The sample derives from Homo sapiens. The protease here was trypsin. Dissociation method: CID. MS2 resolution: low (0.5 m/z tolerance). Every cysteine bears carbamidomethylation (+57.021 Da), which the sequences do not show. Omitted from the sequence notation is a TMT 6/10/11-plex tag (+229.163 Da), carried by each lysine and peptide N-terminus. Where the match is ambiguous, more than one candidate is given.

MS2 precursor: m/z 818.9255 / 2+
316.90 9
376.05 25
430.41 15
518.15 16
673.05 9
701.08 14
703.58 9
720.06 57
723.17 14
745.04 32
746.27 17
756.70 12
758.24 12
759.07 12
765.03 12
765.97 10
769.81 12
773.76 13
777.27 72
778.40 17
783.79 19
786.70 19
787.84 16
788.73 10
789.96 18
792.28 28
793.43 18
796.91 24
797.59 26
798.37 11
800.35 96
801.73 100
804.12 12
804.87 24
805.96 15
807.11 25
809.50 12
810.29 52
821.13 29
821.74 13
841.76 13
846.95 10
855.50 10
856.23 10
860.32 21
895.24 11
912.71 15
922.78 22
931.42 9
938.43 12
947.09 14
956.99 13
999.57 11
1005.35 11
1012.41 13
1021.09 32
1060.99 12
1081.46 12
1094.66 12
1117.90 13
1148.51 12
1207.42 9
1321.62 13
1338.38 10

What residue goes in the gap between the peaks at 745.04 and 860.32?
The observed gap, 115.28, agrees with the residue mass of aspartate (D), 115.03.

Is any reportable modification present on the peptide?
No, there is none to report.

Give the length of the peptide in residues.
12 residues long.

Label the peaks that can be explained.
777.27 = y6+, 1021.09 = y8+ +ED, 1207.42 = y10+ +SV, 316.90 = b1+ +S, 745.04 = b5+, 860.32 = b6+ +D, 947.09 = b7+ +S, 673.05 = y5-NH3+, 778.40 = y6+ M+1

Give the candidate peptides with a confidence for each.
SLSVEDSLECLR
Confidence in the match: 0.98

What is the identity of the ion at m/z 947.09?
The peak at m/z 947.09 belongs to b7+, i.e. the first 7 residues (SLSVEDS), charge 1+.